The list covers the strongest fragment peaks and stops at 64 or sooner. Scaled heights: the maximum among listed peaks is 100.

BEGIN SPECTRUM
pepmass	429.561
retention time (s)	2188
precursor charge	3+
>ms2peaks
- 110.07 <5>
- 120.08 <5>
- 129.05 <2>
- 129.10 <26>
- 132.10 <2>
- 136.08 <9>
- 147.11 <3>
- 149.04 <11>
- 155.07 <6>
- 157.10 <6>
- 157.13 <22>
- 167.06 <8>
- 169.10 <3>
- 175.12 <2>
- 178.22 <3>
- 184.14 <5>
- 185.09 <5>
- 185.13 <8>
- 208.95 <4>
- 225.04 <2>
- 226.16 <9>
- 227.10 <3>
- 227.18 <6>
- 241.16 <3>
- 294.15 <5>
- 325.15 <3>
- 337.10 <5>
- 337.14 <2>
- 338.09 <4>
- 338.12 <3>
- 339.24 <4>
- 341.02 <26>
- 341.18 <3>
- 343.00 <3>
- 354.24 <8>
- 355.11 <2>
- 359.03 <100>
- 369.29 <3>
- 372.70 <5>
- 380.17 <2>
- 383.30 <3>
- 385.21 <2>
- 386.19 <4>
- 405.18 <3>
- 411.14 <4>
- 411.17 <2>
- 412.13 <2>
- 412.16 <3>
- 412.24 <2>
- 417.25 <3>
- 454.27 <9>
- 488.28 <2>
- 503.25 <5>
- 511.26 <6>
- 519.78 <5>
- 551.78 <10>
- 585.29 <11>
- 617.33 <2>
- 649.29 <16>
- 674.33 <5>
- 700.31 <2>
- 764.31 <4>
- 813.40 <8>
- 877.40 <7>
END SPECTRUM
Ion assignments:
147.11  y_1 +K
294.15  y_2 +M(+15.99)
649.29  y_5 +PEE
325.15  y_5^2
764.31  y_6 +D
877.40  y_7 +L
503.25  y_8^2 +K
551.78  y_9^2 +P
185.13  b_2 +LA
129.10  y_1-H2O
405.18  y_3-H2O
585.29  y_5-CH4SO
700.31  y_6-CH4SO
813.40  y_7-CH4SO
519.78  y_9-CH4SO^2
157.13  a_2
Candidates: {"LAPKLDPEEM(+15.99)K": "99%"}
Mods: oxidation on M10 | Molecular formula: C56H95N13O19S | Calculated mass: 1285.6588 Da | Bond coverage: 7 of 10 | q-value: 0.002 | Protein's organism: Homo sapiens | Precursor neutral mass: 1285.661 Da | Order taken from the database: L1-A2, P7-E9

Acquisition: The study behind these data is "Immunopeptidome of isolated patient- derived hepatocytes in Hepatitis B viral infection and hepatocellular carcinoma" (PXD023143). The analysed material came from Homo sapiens. The sample: extract: HLA-I bound peptides (immunoprecipitation). Enzyme: none (no digestion step). MS instrument: Orbitrap Fusion Lumos | fragmentation: HCD.